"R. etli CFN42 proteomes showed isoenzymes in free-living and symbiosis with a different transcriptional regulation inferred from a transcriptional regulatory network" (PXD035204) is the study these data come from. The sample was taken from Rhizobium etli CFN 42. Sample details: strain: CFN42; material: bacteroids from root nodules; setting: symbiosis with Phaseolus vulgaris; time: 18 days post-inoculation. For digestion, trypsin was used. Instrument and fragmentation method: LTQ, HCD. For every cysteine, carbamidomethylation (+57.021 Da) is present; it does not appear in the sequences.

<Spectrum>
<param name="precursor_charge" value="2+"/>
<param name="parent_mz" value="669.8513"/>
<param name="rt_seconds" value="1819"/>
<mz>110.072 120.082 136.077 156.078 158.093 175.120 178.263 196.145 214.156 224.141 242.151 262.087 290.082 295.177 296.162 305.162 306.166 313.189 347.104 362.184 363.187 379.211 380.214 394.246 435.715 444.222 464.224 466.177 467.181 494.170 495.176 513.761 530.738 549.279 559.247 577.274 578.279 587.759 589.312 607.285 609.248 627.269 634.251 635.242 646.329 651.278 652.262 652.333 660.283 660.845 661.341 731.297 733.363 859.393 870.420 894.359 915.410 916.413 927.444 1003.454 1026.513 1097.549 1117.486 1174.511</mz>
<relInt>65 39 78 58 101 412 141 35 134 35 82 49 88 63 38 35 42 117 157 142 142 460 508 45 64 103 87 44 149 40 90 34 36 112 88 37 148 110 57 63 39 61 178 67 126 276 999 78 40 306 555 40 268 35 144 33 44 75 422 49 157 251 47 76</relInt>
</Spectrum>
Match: QIAVGHSGASAGQR (firm, 99%)
Formula: C54H91N21O19 | Theoretical neutral mass: 1337.6800 Da | Intensity explained: 42% | Cleavages seen: 8 of 13 | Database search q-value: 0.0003 | From protein: Ribbon-helix-helix domain-containing protein (NXC12_CH00414, A0AAN1BC79) | Taxon: Rhizobium etli | Residues whose order the peaks leave open: Q1-I2, A9-Q13
Matched peaks: H immonium = 110.072 | y1-NH3 = 158.093 | y1 = 175.120 | a2 = 214.156 | b2-H2O = 224.141 | b2 = 242.151 | b3-H2O = 295.177 | b3-NH3 = 296.162 | b3 = 313.189 | b4-H2O = 394.246 | y9++ = 435.715 | y10++ = 464.224 | y11++ = 513.761 | y12++ = 549.279 | y6 = 589.312 | y7 = 646.329 | prec-H2O++ = 660.845 | prec-NH3++ = 661.341 | y8 = 733.363 | y9 = 870.420 | y10 = 927.444 | y11 = 1026.513 | y12 = 1097.549